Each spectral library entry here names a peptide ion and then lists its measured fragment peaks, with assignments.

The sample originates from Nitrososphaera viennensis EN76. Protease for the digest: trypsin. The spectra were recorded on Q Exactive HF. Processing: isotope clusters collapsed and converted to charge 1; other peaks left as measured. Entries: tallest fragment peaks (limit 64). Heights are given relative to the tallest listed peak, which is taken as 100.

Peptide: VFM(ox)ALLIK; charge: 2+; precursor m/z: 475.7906
* 70.066,3.1%
* 72.081,100.0% V immonium
* 84.045,2.1%
* 84.081,8.4% K-NH3 immonium
* 86.097,20.5% L/I immonium
* 91.058,5.4%
* 106.096,2.0%
* 120.081,68.2% F immonium
* 129.102,10.4% y1-H2O
* 130.086,10.3% y1-NH3
* 136.075,9.8%
* 147.113,24.0% y1
* 157.134,2.1% int. AL-CO
* 158.964,6.5%
* 175.119,2.7%
* 185.129,2.8% int. AL
* 190.273,1.9%
* 191.085,1.8% int. M(ox)A-CO
* 199.181,1.9% int. LL-CO
* 201.123,2.8%
* 203.118,2.4%
* 209.958,7.1%
* 214.086,11.6%
* 219.080,5.4% int. M(ox)A
* 219.149,56.5% a2
* 227.175,2.5% int. LL
* 231.113,2.1%
* 235.144,2.0%
* 237.123,2.0%
* 242.186,1.8% y2-H2O
* 247.144,13.0% b2
* 260.196,14.3% y2
* 295.111,8.9% int. FM(ox)
* 298.212,11.1% int. ALL
* 304.169,3.6%
* 307.262,1.8%
* 332.162,12.4% int. M(ox)AL
* 358.573,1.9%
* 366.148,4.0% int. FM(ox)A
* 373.280,7.9% y3
* 381.250,5.1%
* 415.235,2.1%
* 416.260,2.0%
* 444.291,2.3%
* 445.247,9.9% int. M(ox)ALL
* 451.234,2.1%
* 479.232,5.7% int. FM(ox)AL
* 486.365,5.1% y4
* 493.839,2.2%
* 528.319,4.2%
* 557.401,28.3% y5
* 558.331,2.5%
* 578.300,2.2% b5
* 592.316,5.4%
* 592.641,1.8%
* 600.324,2.1%
* 602.342,2.1%
* 613.417,3.1%
* 640.438,27.3% y6-CH4SO
* 690.393,2.7%
* 704.436,33.5% y6
* 765.402,2.2%
* 787.506,33.0% y7-CH4SO
* 851.505,42.8% y7
Estimated probability: 99%

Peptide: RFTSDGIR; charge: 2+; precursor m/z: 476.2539
* 70.066,5.4%
* 72.081,2.0%
* 84.081,3.3%
* 86.097,7.9% L/I immonium
* 91.058,1.8%
* 112.087,3.2% R-NH3 immonium
* 116.071,1.5%
* 120.081,1.4% F immonium
* 129.102,2.8%
* 130.086,1.1%
* 136.075,2.0%
* 147.112,1.2%
* 157.108,2.4% y1-H2O
* 158.092,3.0% y1-NH3
* 158.964,5.0%
* 175.119,8.3% y1
* 205.044,1.8%
* 210.646,3.1%
* 239.094,1.7%
* 345.223,16.5% y3
* 412.218,1.3%
* 446.730,1.2%
* 454.239,1.3%
* 467.252,1.3% prec-H2O++
* 494.014,1.2%
* 535.298,1.2%
* 590.255,2.9% b5-NH3
* 607.283,12.6% b5
* 648.329,1.3% y6
* 664.303,6.4% b6
* 749.389,2.1% a7
* 777.384,1.5% b7
* 795.397,2.8% y7
* 892.453,1.8%
* 913.372,2.4%
* 929.419,2.1%
* 934.472,12.0%
* 951.498,100.0% prec
Estimated probability: 99%

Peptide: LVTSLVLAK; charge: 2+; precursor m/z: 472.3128
* 70.066,8.5%
* 72.081,39.0% V immonium
* 74.061,3.3% T immonium
* 84.081,4.9% K-NH3 immonium
* 86.097,100.0% L/I immonium
* 110.071,3.9%
* 120.081,5.4%
* 129.102,9.9% y1-H2O
* 130.086,4.5% y1-NH3
* 136.076,2.8%
* 147.113,9.5% y1
* 158.964,11.1%
* 173.129,3.4%
* 175.119,7.4%
* 185.165,95.7% a2
* 199.181,2.5%
* 201.123,4.3% y2-NH3
* 209.947,5.7%
* 213.087,6.1%
* 213.160,26.7% b2
* 218.150,7.3% y2
* 255.145,17.8%
* 260.196,13.6%
* 272.172,4.3%
* 284.160,9.1% int. TSL-H2O
* 300.191,3.3% int. SLV
* 302.110,10.1%
* 302.171,9.9% int. TSL
* 324.094,2.9%
* 326.169,3.3%
* 331.233,15.0% y3
* 360.914,6.2%
* 378.925,5.4%
* 383.229,4.6% b4-H2O
* 385.219,3.6%
* 401.239,14.9% b4
* 406.766,4.6% y8-H2O++
* 407.201,3.2%
* 414.690,4.7%
* 428.262,4.8%
* 430.302,5.9% y4
* 432.184,3.8%
* 463.197,8.7%
* 486.329,2.9% a5
* 496.315,3.6% b5-H2O
* 514.322,4.6% b5
* 515.222,4.3%
* 543.388,3.7% y5
* 567.350,3.4%
* 575.333,2.9%
* 585.360,3.0%
* 601.313,5.2%
* 630.419,11.3% y6
* 642.295,4.3%
* 731.465,70.5% y7
* 812.524,2.3% y8-H2O
* 830.536,7.4% y8
* 903.409,4.0%
* 904.398,4.8%
* 906.365,6.2%
* 921.417,6.1%
* 923.394,11.7%
* 926.378,13.0%
* 943.399,62.1%
Estimated probability: 99%

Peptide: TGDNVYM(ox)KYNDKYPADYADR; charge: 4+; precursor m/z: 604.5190
* 166.053,5.1%
* 175.119,18.1% y1
* 185.165,6.9%
* 187.108,8.3%
* 209.970,3.7%
* 213.160,7.2%
* 217.133,5.0%
* 226.118,6.3%
* 230.078,6.1%
* 240.134,5.0%
* 245.128,3.3%
* 274.104,3.2% b3
* 277.085,5.5%
* 287.098,3.8% int. GDN
* 288.203,3.4%
* 312.155,4.3%
* 312.228,3.4%
* 339.163,5.4%
* 358.172,3.3% int. NDK
* 361.182,6.6% y3
* 388.148,3.6% b4
* 405.143,4.2%
* 436.182,3.5%
* 442.194,3.9%
* 459.191,10.2%
* 461.250,11.7%
* 470.189,3.8% b5-NH3
* 472.288,4.2%
* 521.236,3.5% int. KYND
* 523.257,8.2%
* 524.246,16.7% y4
* 531.770,40.5%
* 534.187,6.3%
* 541.263,4.4%
* 587.324,4.6%
* 588.234,9.4%
* 595.309,4.7%
* 596.790,4.1%
* 639.273,18.6% y5
* 710.310,15.8% y6
* 723.377,7.4%
* 745.830,4.7% y12++
* 754.445,9.8%
* 782.388,3.8%
* 783.390,3.9%
* 807.363,100.0% y7
* 837.422,14.1%
* 841.477,7.7%
* 855.512,5.1%
* 896.473,3.5%
* 948.454,6.2%
* 950.459,5.2%
* 959.427,5.2%
* 965.489,13.4%
* 970.425,19.4% y8
* 994.540,4.3%
* 995.547,8.7%
* 1023.594,4.3%
* 1163.367,4.8%
* 1507.651,3.3%
* 1593.741,3.4%
* 1617.741,13.2%
* 1864.847,9.1% y15-CH4SO
* 2314.004,3.7% y19
Estimated probability: 99%